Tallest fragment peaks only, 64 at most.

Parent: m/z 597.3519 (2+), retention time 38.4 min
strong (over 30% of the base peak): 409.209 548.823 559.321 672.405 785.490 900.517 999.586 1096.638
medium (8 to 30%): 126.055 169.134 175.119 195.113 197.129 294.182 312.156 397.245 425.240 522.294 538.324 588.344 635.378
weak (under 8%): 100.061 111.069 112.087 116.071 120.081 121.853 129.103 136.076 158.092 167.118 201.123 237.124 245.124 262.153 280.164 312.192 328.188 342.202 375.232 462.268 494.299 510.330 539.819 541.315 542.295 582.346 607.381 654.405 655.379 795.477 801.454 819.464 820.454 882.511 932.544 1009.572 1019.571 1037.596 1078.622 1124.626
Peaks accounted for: 175.119 is y1 +R, 262.153 is y2 +S, 375.232 is y3 +L, 462.268 is y4 +S, 559.321 is y5 +P, 280.164 is y5++, 672.405 is y6 +L, 785.490 is y7 +I, 900.517 is y8 +D, 999.586 is y9 +V, 1096.638 is y10 +P, 548.823 is y10++, 195.113 is b2 +PP, 294.182 is b3 +V, 409.209 is b4 +D, 522.294 is b5 +I, 635.378 is b6 +L, 819.464 is b8 +PS, 932.544 is b9 +L, 1019.571 is b10 +S, 158.092 is y1-NH3, 245.124 is y2-NH3, 541.315 is y5-H2O, 542.295 is y5-NH3, 655.379 is y6-NH3, 882.511 is y8-H2O, 1078.622 is y10-H2O, 539.819 is y10-H2O++, 801.454 is b8-H2O, 167.118 is a2, 494.299 is a5, 607.381 is a6, 588.344 is p-H2O++, 169.134 is internal-PV-CO, 197.129 is internal-PV, 201.123 is internal-SL, 312.156 is internal-PVD, 328.188 is internal-VDI, 342.202 is internal-DIL, 425.240 is internal-PVDI, 538.324 is internal-PVDIL, 112.087 is Imm-R-NH3
Top hit: PPVDILPSLSR (confident, 99%)
PTMs: none
Elemental formula: C54H92N14O16
Theoretical neutral mass: 1192.6816 Da
Error: +6.4 ppm
Explained intensity: 93%
Backbone bonds with an ion: 10 of 10
Protein: A-type ATP synthase subunit B (atpB, Q6LYE6)
Protein positions: 345-355
Residues the ladder does not order: none

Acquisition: The study covers Nitratidesulfovibrio vulgaris str. Hildenborough and Methanococcus maripaludis S2. Cleaved with trypsin. How were the spectra acquired? On Orbitrap Exploris 480, using HCD.